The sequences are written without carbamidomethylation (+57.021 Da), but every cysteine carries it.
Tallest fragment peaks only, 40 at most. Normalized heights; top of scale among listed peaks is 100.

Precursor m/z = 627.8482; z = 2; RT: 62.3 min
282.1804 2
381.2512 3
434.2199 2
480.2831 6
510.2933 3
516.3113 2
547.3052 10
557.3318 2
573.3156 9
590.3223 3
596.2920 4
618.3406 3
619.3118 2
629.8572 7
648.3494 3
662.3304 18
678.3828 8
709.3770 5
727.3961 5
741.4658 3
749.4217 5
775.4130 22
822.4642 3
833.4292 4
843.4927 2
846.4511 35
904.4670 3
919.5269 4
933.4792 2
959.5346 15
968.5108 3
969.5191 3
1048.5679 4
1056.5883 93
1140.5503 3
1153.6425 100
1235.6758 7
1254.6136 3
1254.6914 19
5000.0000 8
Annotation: 1153.6425 (y10) | 1056.5883 (y9) | 846.4511 (y7) | 775.4130 (y6) | 1254.6914 (precursor) | 662.3304 (y5) | 959.5346 (y8) | 547.3052 (y4) | 480.2831 (b5) | 510.2933 (int(PLAID)) | 282.1804 (int(PLA)) | 434.2199 (y3)
What it could be: {"TPPLAIDLVCR": "confident"}
Theoretical neutral mass: 1253.6802 Da; Error: +1.3 ppm; Cleavages seen: 8 of 10; Neutral mass: 1253.682 Da; Order not shown by the fragments: V9-R11

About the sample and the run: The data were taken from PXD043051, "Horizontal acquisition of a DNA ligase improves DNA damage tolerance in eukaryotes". The sample originates from Adineta vaga. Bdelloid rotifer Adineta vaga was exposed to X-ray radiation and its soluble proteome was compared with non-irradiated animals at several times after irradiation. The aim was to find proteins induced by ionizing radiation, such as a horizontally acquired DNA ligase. Conditions of this sample: material: whole animal soluble protein extract. The digestion used trypsin. Acquisition instrument: timsTOF Pro.